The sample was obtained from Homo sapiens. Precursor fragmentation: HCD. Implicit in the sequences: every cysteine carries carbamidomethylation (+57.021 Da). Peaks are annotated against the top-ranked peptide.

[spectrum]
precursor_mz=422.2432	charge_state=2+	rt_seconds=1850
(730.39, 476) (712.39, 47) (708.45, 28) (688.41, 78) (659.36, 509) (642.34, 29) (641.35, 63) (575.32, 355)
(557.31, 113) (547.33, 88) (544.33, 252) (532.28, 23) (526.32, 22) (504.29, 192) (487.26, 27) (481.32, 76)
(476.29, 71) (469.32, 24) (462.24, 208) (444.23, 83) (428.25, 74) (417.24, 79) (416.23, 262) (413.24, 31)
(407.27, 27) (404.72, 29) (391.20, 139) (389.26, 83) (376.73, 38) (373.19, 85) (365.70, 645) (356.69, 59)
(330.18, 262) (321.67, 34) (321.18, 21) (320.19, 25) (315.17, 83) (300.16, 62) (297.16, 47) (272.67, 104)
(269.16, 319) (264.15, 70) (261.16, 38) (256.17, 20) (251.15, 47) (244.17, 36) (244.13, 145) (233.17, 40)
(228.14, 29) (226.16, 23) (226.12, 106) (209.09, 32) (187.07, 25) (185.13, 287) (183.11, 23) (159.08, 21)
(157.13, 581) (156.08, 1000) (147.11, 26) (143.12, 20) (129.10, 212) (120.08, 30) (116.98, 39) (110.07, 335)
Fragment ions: {"imm(H)": 110.07, "imm(F)": 120.08, "y1": 156.08, "a2": 157.13, "internal AD-28": 159.08, "b2": 185.13, "internal AD": 187.07, "internal FI-28": 233.17, "internal DK": 244.13, "y2-18": 251.15, "internal FI": 261.16, "y4-17^2+": 264.15, "y2": 269.16, "y4^2+": 272.67, "b3": 300.16, "internal ADK": 315.17, "y5-18^2+": 321.18, "y5-17^2+": 321.67, "y5^2+": 330.18, "y6-18^2+": 356.69, "y6^2+": 365.70, "internal KFI": 389.26, "internal DKF": 391.20, "parent-18^2+": 413.24, "y3": 416.23, "b4": 428.25, "internal ADKF": 462.24, "internal DKFI": 504.29, "y4-18": 526.32, "y4": 544.33, "a5": 547.33, "b5-18": 557.31, "b5": 575.32, "y5-18": 641.35, "y5": 659.36, "b6": 688.41, "y6-18": 712.39, "y6": 730.39}
Putative peptide: LADKFIH - 99%
Chemical formula: C40H62N10O10
Error: +8.1 ppm
Share of listed intensity explained: 85%
Bond coverage: 6 of 6
Protein's organism: Homo sapiens
Order not shown by the fragments: none